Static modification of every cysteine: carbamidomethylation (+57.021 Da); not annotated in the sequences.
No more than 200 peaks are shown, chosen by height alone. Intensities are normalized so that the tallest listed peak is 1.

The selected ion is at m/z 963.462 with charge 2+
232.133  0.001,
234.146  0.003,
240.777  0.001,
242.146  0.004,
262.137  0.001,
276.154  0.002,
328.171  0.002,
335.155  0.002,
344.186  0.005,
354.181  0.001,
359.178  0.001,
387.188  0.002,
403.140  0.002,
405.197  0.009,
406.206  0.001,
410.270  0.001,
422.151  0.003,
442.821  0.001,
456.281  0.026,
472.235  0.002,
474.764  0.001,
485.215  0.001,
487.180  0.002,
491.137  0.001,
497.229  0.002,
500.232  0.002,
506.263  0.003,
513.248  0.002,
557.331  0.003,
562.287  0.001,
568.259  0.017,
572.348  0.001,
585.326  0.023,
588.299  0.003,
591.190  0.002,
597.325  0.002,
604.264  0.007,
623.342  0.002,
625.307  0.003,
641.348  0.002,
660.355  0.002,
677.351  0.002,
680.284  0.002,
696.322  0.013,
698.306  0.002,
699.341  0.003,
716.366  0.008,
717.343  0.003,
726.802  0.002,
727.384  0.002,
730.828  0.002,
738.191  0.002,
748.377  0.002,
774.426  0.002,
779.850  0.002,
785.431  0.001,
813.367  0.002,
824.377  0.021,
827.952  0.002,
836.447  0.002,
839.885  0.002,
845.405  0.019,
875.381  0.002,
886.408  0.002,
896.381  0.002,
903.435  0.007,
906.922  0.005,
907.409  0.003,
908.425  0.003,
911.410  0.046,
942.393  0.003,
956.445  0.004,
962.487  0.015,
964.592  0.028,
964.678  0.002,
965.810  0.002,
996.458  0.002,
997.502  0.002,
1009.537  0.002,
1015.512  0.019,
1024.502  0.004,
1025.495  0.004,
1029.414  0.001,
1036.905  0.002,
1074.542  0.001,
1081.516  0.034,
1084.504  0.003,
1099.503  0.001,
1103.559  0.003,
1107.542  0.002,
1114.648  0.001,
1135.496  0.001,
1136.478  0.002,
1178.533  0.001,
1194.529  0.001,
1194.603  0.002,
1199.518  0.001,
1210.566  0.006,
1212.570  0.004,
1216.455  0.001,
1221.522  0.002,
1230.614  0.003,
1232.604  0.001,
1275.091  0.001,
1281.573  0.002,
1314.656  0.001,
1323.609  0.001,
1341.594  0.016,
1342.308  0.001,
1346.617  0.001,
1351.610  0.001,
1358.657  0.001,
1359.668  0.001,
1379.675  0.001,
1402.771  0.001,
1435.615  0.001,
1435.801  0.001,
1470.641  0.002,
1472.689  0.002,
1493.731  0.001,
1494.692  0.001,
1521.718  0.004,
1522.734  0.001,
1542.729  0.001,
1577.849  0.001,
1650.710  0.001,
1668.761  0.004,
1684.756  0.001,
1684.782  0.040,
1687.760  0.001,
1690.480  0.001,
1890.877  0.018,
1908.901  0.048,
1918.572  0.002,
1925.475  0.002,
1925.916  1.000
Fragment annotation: 276.154 [y2+ +EK] | 405.197 [y3+ +E] | 568.259 [y4+ +Y] | 696.322 [y5+ +Q] | 824.377 [y6+ +Q] | 911.410 [y7+ +S] | 1024.502 [y8+ +L] | 1081.516 [y9+ +G] | 1210.566 [y10+ +E] | 1341.594 [y11+ +M] | 1470.641 [y12+ +E] | 1684.782 [y13+ +K(+86.04)] | 906.922 [y14++ +Q] | 242.146 [b2+ +LQ] | 456.281 [b3+ +K(+86.04)] | 585.326 [b4+ +E] | 716.366 [b5+ +M] | 845.405 [b6+ +E] | 1015.512 [b8+ +GL] | 1230.614 [b10+ +SQ] | 1358.657 [b11+ +Q] | 1521.718 [b12+ +Y] | 387.188 [y3-H2O+] | 699.341 [b5-NH3+] | 997.502 [b8-H2O+] | 557.331 [a4+] | 1493.731 [a12+] | 1925.916 [p+] | 604.264 [internal-K(+86.04)EME] | 1522.734 [b12+ isotope]
Potential peptides:
  LQK(+86.04)EMEGLSQQYEEK (90%)
Theoretical neutral mass: 1924.9088 Da | Protein match: Myosin-11 (Myh11, O08638) | Position in protein: 1397-1411 | Organism: Mus musculus | Precursor neutral mass: 1924.909 Da | Order not fixed by the main ion series: E14-K15

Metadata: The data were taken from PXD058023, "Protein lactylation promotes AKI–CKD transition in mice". Origin (species): Mus musculus. Conditions of this sample: material: kidney. Protein cleavage by trypsin. The instrument was timsTOF Pro. The software merged each recognised isotope cluster into one peak at charge 1.